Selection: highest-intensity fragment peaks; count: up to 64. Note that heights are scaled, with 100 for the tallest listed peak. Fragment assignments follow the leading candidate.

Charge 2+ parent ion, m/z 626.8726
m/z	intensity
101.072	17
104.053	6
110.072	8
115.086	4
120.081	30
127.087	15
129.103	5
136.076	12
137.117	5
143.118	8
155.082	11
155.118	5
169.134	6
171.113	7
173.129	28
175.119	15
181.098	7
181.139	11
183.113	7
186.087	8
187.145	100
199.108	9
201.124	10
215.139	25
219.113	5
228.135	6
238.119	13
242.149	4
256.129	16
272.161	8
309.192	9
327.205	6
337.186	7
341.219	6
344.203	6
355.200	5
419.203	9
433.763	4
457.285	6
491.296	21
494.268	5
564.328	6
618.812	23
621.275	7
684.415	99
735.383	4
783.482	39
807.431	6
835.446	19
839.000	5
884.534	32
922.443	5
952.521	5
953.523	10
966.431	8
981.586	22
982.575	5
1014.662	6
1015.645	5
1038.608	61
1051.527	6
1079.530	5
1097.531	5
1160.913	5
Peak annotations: y1+ at 181.139; y2+ at 344.203; y3+ at 457.285; y6+ at 684.415; y7+ at 783.482; y8+ at 884.534; y9+ at 981.586; y9++ at 491.296; y10+ at 1038.608; b2+ at 215.139; b3+ at 272.161; y8-H2O++ at 433.763; a2+ at 187.145; int(GP-CO) at 127.087; int(LG-CO) at 143.118; int(GP) at 155.082; int(LG) at 171.113; int(TV-CO) at 173.129; int(PT-H2O) at 181.098; int(TV-H2O) at 183.113; int(PT) at 199.108; int(TV) at 201.124; int(GGL) at 228.135; int(GPT-H2O) at 238.119; int(GPT) at 256.129; int(VGGL) at 327.205; int(GGLL) at 341.219; int(GPTV) at 355.200; immonium Y at 136.076
Putative peptide: TLGPTVGGLLYR[+6.0201] (confident)
PTMs: a heavy SILAC label on R12; Precursor mass error: +1.9 ppm; Explained intensity: 68%; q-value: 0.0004

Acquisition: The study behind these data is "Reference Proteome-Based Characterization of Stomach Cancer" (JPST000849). Source species: Homo sapiens. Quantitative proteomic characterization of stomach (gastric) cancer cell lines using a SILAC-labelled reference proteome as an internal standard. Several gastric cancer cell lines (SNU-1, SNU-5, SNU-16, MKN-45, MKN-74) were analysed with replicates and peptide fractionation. Experimental condition: strain: SNU-1; material: cells; health: stomach cancer; fraction: fraction 7. Digestion enzyme: trypsin. Instrument: Q Exactive, HCD.